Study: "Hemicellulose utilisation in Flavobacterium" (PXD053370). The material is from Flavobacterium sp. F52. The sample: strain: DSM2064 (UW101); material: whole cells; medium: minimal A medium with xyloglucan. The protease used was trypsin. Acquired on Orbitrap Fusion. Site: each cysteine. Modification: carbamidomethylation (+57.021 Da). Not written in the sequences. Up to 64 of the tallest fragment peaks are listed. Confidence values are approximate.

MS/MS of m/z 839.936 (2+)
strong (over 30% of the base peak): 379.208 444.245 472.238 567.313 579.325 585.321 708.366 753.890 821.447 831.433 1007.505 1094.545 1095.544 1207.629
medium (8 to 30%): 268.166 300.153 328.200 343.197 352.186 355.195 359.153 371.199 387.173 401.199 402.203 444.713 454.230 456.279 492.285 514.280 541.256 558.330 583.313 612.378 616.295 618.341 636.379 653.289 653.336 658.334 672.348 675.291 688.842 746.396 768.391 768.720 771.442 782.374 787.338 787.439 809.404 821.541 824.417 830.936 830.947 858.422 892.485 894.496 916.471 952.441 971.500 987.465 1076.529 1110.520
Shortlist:
1. ATLGEISDALESIFGR (confidence 99%)
Modified residues: none | Intensity explained: 63% | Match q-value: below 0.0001 | Measured neutral mass: 1677.857 Da | Order taken from the database: A1-T2, L3-G4, F14-R16
Ions assigned:
m/z 268.17: b(3)-H2O+
m/z 300.15: int(LGE)
m/z 343.20: b(4)+
m/z 379.21: y(3)+
m/z 401.20: int(TLGE)
m/z 444.25: a(5)+
m/z 454.23: b(5)-H2O+
m/z 472.24: b(5)+
m/z 492.29: y(4)+
m/z 567.31: b(6)-H2O+
m/z 579.33: y(5)+
m/z 585.32: b(6)+
m/z 672.35: b(7)+
m/z 688.84: y(13)-NH3++
m/z 708.37: y(6)+
m/z 753.89: y(14)++
m/z 821.45: y(7)+
m/z 830.94: prec-H2O++
m/z 858.42: b(9)+
m/z 892.49: y(8)+
m/z 971.50: b(10)+
m/z 1007.51: y(9)+
m/z 1076.53: y(10)-H2O+
m/z 1094.55: y(10)+
m/z 1095.54: y(10)+ iso1
m/z 1207.63: y(11)+